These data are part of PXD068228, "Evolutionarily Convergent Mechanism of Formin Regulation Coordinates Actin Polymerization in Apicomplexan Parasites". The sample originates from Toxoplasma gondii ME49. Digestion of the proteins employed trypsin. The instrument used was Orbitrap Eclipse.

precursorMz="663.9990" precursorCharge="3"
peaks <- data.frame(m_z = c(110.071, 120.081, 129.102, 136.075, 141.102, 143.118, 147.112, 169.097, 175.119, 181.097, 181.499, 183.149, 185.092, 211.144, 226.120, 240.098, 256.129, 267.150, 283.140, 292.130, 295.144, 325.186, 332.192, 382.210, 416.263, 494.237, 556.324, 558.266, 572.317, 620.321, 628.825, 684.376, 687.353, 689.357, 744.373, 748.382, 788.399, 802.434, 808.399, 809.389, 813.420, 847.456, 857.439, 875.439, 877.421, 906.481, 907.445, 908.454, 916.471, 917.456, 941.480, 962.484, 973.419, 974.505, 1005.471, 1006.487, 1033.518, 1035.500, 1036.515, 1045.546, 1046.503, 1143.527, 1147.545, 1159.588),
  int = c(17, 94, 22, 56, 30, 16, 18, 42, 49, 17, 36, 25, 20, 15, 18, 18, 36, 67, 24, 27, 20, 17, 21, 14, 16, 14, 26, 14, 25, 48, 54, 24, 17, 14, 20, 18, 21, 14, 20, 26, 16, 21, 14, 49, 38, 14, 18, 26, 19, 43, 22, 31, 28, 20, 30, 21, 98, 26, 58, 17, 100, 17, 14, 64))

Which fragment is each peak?
m/z 175.119: y1
m/z 416.263: y3
m/z 620.321: y5
m/z 748.382: y6
m/z 877.421: y7
m/z 1005.471: y8
m/z 283.140: b3
m/z 382.210: b4
m/z 687.353: b7
m/z 744.373: b8
m/z 857.439: b9
m/z 556.324: y5-CH4SO
m/z 684.376: y6-CH4SO
m/z 813.420: y7-CH4SO
m/z 941.480: y8-CH4SO
m/z 494.237: y8-H2O++
m/z 558.266: y9-H2O++
m/z 136.075: imm. Y

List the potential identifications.
GPQVAYAGLQQEQGM[Oxidation]LQR (99%)

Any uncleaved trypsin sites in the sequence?
Missed sites: 0.